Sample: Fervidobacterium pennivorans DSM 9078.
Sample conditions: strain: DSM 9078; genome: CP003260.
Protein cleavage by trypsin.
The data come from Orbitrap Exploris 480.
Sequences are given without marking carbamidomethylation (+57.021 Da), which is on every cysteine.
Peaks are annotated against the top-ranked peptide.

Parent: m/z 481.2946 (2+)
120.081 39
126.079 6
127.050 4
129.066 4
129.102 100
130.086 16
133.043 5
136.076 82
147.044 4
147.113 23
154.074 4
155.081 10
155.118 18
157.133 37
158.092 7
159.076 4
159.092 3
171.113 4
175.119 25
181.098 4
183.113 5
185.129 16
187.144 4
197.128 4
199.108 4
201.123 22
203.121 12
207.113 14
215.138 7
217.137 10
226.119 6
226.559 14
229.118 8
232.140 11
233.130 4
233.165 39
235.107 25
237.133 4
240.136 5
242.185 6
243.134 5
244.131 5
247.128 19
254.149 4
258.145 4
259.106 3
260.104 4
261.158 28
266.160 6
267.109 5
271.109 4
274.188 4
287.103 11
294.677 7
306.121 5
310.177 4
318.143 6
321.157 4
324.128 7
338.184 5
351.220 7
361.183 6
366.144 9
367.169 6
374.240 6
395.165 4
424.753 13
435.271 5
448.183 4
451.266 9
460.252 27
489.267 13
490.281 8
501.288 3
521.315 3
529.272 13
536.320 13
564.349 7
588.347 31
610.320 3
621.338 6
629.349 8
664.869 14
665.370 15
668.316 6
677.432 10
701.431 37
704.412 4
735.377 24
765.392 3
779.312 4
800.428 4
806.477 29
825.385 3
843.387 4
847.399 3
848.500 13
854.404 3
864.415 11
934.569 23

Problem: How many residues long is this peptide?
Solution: Residues: 8.

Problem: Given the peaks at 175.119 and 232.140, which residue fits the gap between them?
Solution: Delta = 57.021; match: glycine (G) (residue mass 57.021).

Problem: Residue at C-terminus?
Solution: Arginine, i.e. R.

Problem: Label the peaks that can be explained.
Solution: 120.081 -> Imm-F; 158.092 -> y1-NH3; 175.119 -> y1; 232.140 -> y2; 233.165 -> a2; 261.158 -> b2; 294.677 -> y5²⁺; 351.220 -> y6²⁺; 361.183 -> y3; 374.240 -> b3; 424.753 -> y7²⁺; 460.252 -> y4; 588.347 -> y5; 701.431 -> y6; 848.500 -> y7

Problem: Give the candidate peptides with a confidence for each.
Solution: IFLKVEGR (0.99)

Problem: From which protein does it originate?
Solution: Oligopeptide/dipeptide ABC transporter, ATP-binding protein (Ferpe_0406, H9UAK3), residues 70 to 77.

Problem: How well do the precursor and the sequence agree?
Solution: The calculated m/z is 481.2951, so the error is -1.0 ppm.